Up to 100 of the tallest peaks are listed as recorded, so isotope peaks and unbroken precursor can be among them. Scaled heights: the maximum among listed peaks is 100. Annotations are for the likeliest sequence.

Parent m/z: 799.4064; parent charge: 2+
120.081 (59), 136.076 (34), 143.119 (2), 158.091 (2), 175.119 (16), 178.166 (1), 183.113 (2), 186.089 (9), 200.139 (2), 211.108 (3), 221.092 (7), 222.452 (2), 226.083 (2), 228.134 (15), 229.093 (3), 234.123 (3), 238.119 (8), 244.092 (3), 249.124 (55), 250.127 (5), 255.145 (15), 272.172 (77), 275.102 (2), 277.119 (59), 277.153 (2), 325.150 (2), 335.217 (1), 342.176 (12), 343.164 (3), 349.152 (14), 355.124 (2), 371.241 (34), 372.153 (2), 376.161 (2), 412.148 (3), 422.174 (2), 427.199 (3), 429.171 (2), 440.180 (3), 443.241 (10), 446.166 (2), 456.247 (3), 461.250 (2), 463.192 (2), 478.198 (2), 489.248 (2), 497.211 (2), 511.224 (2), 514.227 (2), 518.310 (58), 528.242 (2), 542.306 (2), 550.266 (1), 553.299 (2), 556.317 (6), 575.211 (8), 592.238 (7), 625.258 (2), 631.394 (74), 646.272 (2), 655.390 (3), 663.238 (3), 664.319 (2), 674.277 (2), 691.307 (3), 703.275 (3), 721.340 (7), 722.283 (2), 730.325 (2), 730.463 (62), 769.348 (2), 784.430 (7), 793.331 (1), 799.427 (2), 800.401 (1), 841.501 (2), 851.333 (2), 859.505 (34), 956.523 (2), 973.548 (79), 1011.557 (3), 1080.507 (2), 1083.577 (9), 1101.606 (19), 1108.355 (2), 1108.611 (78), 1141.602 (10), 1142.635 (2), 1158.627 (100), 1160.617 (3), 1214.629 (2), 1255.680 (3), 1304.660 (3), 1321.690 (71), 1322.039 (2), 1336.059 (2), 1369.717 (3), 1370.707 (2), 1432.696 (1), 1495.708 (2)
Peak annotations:
mz,ion
175.119,y_1
272.172,y_2
371.241,y_3
518.310,y_4
631.394,y_5
730.463,y_6
859.505,y_7
973.548,y_8
1101.606,y_9
1158.627,y_10
1321.690,y_11
277.119,b_2
440.180,b_3
625.258,b_5
1080.507,b_9
158.091,y_1-NH3
255.145,y_2-NH3
841.501,y_7-H2O
956.523,y_8-NH3
542.306,y_9-H2O²⁺
1141.602,y_10-NH3
1304.660,y_11-NH3
422.174,b_3-H2O
722.283,b_6-NH3
249.124,a_2
186.089,int GQ
221.092,int YG
226.083,int NE-H2O
244.092,int NE
325.150,int NEV-H2O
343.164,int NEV
349.152,int YGQ
372.153,int QNE
429.171,int GQNE
456.247,int NEVI
463.192,int YGQN
478.198,int EYGQ
120.081,immonium F
136.076,immonium Y
250.127,a_2 13C
Ranked matches:
  FEYGQNEVIFVPR: 99%
Modified residues: none
Intensity explained: 78%
Cleavages seen: 11 of 12
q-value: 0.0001
Protein: Protein PBDC1 homolog (BJF96_g1215, A0A2J8E799)
Position in protein: 121-133
Stretches of unproven order: F1-E2

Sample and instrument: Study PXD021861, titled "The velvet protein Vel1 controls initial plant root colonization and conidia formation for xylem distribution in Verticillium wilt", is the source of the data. Species: Verticillium dahliae JR2. Experimental condition: strain: JR2; material: mycelium; medium: potato dextrose medium; time: 72 h growth; extract: GFP-Trap affinity pull-down. The digesting enzyme was trypsin. MS instrument: Q Exactive HF. Processing: isotope clusters collapsed and converted to charge 1; other peaks left as measured.